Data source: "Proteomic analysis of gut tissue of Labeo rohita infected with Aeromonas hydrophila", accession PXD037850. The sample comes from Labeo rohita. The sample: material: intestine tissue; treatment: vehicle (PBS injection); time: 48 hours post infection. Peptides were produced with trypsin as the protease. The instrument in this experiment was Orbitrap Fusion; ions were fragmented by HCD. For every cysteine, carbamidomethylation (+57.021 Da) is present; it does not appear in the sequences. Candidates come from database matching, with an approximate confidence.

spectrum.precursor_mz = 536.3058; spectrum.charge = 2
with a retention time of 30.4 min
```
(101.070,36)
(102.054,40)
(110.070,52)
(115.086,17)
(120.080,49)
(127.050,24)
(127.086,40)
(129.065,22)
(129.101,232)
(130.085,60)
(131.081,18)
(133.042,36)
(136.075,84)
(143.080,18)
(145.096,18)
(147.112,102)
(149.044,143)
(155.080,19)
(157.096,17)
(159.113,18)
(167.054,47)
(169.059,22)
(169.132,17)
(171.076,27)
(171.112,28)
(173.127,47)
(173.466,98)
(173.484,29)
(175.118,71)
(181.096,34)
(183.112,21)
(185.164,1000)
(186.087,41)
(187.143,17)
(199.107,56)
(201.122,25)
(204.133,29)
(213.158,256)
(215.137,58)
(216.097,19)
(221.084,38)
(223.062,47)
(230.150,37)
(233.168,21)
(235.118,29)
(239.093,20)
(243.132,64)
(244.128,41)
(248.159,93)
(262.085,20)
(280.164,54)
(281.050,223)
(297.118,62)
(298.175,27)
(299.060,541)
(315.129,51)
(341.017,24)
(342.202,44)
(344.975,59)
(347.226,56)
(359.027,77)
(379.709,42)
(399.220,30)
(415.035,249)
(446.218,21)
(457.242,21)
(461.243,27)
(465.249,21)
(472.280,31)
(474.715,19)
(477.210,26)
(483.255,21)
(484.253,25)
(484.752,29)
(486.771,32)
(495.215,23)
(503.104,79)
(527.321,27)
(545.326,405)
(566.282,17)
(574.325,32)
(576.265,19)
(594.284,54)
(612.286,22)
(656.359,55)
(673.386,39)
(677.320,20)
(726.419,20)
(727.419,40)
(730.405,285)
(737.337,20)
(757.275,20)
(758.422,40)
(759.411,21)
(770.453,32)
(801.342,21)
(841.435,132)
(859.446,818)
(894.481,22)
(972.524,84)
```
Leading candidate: VIEGQPTVTK - very strong, 99%
Modified residues: none
Chemical formula: C47H82N12O16
Explained intensity: 59%
Protein match: Periostin (ROHU_026049, A0A498MIN9)
Species: Labeo rohita
Interpreted peaks:
  147.112 y1
  248.159 y2
  347.226 y3
  545.326 y5
  673.386 y6
  730.405 y7
  859.446 y8
  972.524 y9
  486.771 y9^2
  213.158 b2
  342.202 b3
  399.220 b4
  129.101 y1-18
  130.085 y1-17
  230.150 y2-18
  527.321 y5-18
  656.359 y6-17
  841.435 y8-18
  185.164 a2
  171.112 internal PT-28
  173.127 internal TV-28
  181.096 internal PT-18
  183.112 internal TV-18
  186.087 internal GQ
  199.107 internal PT
  201.122 internal TV
  215.137 internal IE-28
  243.132 internal IE
  280.164 internal PTV-18
  297.118 internal EGQ-18
  298.175 internal PTV
  315.129 internal EGQ
  101.070 immonium Q
  102.054 immonium E